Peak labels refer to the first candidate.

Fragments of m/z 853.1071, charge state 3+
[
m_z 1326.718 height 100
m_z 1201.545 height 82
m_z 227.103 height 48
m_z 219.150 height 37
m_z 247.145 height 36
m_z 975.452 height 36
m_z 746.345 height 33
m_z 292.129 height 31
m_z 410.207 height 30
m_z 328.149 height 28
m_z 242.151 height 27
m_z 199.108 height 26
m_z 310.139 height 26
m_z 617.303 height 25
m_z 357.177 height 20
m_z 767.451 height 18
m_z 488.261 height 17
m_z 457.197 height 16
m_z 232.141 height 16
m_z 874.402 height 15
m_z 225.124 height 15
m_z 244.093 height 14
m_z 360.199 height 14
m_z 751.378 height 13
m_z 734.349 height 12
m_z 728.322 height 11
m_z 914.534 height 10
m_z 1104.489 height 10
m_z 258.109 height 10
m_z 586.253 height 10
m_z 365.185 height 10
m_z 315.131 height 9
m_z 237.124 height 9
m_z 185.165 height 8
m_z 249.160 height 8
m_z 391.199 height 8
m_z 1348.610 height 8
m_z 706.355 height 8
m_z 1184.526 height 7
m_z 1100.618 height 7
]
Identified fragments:
225.124,b2-17
242.151,b2
258.109,internal-DAA
315.131,internal-QDA
357.177,b3
391.199,internal-VYQ
410.207,b4-18
728.322,b7
767.451,y7
1100.618,y10
1326.718,y12
Best candidate: IQDAANDVYQIPESVFPRPQAAK, highly likely, 90%
Elemental formula: C114H177N31O36
Error: +0.9 ppm
Explained intensity: 29%
Backbone bonds with an ion: 6 of 22
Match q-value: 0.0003
Organism: Sordaria macrospora
Order not shown by the fragments: I1-Q2, A4-D7, V8-I11, P12-E13, S14-F16, P17-K23

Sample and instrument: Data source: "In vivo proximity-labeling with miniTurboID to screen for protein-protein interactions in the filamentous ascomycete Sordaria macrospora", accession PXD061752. Source organism: Sordaria macrospora. Proximity labeling (BioID) with a smaller miniTurboID biotin ligase was tested in the filamentous fungus Sordaria macrospora, using the STRIPAK interactor SCI1 as bait. Strains expressing SCI1-TurboID, SCI1-miniTurboID (complementing a sci1 deletion) or free TurboID (control) were grown in three biological replicates, and biotinylated proteins were enriched and identified by label-free LC-MS. Experimental condition: material: mycelium, biotin affinity-enriched proteins; medium: Biomalt maize medium. Digestion was done with trypsin. Analysis was carried out on Q Exactive HF. The peak lists were processed by MaxQuant, which moves fragments of known charge to their 1+ m/z.